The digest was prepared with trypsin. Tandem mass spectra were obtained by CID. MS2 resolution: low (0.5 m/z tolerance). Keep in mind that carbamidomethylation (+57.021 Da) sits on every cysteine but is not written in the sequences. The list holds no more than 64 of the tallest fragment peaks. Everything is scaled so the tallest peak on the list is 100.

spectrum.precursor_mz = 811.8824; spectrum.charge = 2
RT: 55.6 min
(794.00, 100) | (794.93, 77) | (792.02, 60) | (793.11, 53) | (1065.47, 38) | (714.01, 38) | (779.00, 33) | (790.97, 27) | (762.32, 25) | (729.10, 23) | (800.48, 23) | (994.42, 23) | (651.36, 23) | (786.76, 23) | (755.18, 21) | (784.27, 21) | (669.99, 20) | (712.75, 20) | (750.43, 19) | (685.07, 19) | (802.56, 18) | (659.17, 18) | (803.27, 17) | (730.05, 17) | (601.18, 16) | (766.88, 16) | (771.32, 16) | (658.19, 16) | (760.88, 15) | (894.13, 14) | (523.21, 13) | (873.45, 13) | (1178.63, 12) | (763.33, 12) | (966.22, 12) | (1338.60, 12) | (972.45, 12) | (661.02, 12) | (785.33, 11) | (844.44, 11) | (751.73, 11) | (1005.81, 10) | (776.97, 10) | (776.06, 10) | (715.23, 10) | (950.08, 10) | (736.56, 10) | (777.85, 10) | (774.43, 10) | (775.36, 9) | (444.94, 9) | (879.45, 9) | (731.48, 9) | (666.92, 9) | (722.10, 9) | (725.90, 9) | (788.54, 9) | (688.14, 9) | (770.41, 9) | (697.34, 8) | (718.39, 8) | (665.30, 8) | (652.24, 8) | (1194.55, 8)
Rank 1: AGGVCIADEVQSGFGR
Confidence in the match: 99%
Not ruled out: none in contention
Backbone bonds with an ion: 8 of 15
Precursor neutral mass: 1621.750 Da
Order not fixed by the main ion series: A1-V4, S12-R16
Fragment matches: y5 at 523.21; y6 at 651.36; y6 iso1 at 652.24; y12²⁺ at 669.99; y7 at 750.43; b9 at 873.45; y8 at 879.45; b10 at 972.45; y9 at 994.42; y10 at 1065.47; y11 at 1178.63; y12 at 1338.60